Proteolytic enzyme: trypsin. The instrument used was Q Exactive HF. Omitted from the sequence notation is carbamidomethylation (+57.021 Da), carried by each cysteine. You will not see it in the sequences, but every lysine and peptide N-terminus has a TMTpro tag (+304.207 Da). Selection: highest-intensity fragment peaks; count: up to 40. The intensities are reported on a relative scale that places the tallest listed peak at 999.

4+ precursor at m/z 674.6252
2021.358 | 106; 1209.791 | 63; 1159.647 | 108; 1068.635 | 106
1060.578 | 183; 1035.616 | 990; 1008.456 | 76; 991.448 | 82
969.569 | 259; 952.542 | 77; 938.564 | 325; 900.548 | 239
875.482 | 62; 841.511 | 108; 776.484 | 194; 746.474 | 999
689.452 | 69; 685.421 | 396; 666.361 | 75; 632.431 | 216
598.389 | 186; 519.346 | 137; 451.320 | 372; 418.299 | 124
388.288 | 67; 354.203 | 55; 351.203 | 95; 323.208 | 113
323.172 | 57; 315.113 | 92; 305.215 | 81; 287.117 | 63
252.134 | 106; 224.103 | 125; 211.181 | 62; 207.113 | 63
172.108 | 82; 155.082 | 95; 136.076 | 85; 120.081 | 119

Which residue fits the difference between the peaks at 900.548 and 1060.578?
Here the gap is 160.030, a match for cysteine (C) with carbamidomethylation with its residue mass of 160.031.

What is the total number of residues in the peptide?
It has 20 residues.

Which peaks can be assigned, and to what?
746.474 = b4+, 1035.616 = y7+, 685.421 = y3+, 451.320 = y1+, 938.564 = y6+, 900.548 = b6+, 632.431 = b3+, 598.389 = y2+, 1060.578 = b7+, 519.346 = b2+, 418.299 = b1+, 120.081 = imm F, 841.511 = y5+, 1159.647 = b8+, 252.134 = internal PPG, 155.082 = internal PG, 351.203 = internal PPGV, 315.113 = internal PGC, 305.215 = tag ion

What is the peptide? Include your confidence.
1. ITINPGCVVVDGMPPGVSFK (almost certain, 99%)

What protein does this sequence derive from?
General transcription factor II-I (Gtf2i, Q5U2Y1), residues 878 to 897.

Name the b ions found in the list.
b1, b2, b3, b4, b6, b7 and b8.

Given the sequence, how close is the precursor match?
Expected m/z 674.6256; deviation -0.6 ppm.